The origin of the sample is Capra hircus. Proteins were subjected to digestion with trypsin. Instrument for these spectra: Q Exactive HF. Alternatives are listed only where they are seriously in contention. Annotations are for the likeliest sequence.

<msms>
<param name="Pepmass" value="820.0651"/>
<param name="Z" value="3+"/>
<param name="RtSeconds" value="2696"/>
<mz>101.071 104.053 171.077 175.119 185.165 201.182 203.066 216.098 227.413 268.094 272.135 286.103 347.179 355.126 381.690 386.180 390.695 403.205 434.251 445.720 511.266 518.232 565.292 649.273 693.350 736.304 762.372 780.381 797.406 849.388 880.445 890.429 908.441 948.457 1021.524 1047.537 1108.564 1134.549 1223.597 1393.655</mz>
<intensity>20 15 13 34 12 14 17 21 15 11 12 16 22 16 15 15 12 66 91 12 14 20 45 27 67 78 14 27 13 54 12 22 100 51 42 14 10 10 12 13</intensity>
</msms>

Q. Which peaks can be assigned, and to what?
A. 101.071 imm. Q, 104.053 imm. M, 175.119 y1, 203.066 SD internal, 216.098 QS internal, 272.135 y2-NH3, 386.180 y3-NH3, 403.205 y3, 434.251 b1, 518.232 y4, 565.292 b2, 649.273 y5, 693.350 b3, 736.304 y6, 762.372 b4-H2O, 780.381 b4, 849.388 y7, 880.445 a5, 890.429 b5-H2O, 908.441 b5, 948.457 y8, 1021.524 b6, 1047.537 y9, 1108.564 b7, 1134.549 y10, 1223.597 b8, 1393.655 b10-H2O

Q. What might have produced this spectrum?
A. [iTRAQ8plex]-EMQSQISDTSVVLSMDNNR [very strong, 99%]

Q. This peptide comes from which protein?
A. Keratin, type II cytoskeletal 8 (KRT8, A0A452F6A0), residues 241 to 259 (other genes whose proteins hold it: 1).

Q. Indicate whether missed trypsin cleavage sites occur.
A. No, none.